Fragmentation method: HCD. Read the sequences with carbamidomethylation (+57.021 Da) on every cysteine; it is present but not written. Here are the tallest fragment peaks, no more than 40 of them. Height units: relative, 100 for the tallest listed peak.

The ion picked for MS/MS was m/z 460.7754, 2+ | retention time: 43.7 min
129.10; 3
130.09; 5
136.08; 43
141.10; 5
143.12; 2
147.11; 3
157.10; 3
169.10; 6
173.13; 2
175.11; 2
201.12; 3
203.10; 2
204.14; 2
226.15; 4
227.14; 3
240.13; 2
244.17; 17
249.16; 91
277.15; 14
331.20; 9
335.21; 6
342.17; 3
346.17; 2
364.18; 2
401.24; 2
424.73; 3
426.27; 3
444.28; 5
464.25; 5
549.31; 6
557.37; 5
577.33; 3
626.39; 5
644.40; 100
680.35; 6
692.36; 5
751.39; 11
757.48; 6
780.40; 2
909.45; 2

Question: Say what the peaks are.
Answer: [(147.11, "y1 +K"), (244.17, "y2 +P"), (331.20, "y3 +S"), (444.28, "y4 +L"), (557.37, "y5 +I"), (644.40, "y6 +S"), (757.48, "y7 +I"), (277.15, "b2 +YI"), (364.18, "b3 +S"), (129.10, "y1-18"), (130.09, "y1-17"), (226.15, "y2-18"), (227.14, "y2-17"), (426.27, "y4-18"), (626.39, "y6-18"), (346.17, "b3-18"), (249.16, "a2"), (173.13, "int IS-28"), (201.12, "int IS"), (401.24, "int SILS"), (136.08, "Y immonium")]

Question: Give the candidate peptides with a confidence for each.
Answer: {"YISILSPK": 0.99}

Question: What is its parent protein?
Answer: Regulator of G-protein signaling 17 (RGS17, Q9UGC6), residues 140 to 147; number of other genes with the same peptide: 1.

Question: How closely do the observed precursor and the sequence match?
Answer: By calculation the m/z is 460.7762, which means an error of -1.8 ppm.

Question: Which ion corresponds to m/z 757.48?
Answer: For m/z 757.48, the assignment is y7: the last 7 residues (ISILSPK), charge 1+.